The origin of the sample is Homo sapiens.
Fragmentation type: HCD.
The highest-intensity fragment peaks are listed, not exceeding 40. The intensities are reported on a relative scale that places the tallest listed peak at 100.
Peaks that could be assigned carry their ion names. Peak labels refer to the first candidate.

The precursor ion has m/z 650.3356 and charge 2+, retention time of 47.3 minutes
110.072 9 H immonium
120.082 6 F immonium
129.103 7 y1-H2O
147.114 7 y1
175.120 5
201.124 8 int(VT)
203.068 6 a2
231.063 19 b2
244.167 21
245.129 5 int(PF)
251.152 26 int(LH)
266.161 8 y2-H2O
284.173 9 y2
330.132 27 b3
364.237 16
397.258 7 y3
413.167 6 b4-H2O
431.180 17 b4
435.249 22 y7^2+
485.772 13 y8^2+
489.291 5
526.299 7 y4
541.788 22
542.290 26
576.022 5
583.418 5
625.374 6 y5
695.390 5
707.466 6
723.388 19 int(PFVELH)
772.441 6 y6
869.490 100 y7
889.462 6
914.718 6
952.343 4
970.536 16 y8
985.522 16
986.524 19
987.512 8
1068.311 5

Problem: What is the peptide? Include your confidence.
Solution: {"DDVTPFVELHK": 0.99}

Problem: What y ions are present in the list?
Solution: y1, y2, y3, y4, y5, y6, y7 and y8.

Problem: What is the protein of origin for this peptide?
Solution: Isopentenyl-diphosphate delta-isomerase 2 (IDI2, Q9BXS1), residues 213 to 223.

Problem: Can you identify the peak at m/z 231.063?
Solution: It is b2 at m/z 231.063: the first 2 residues (DD), charge 1+.

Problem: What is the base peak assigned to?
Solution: At m/z 869.490 the ion is y7, which denotes the last 7 residues (PFVELHK), charge 1+.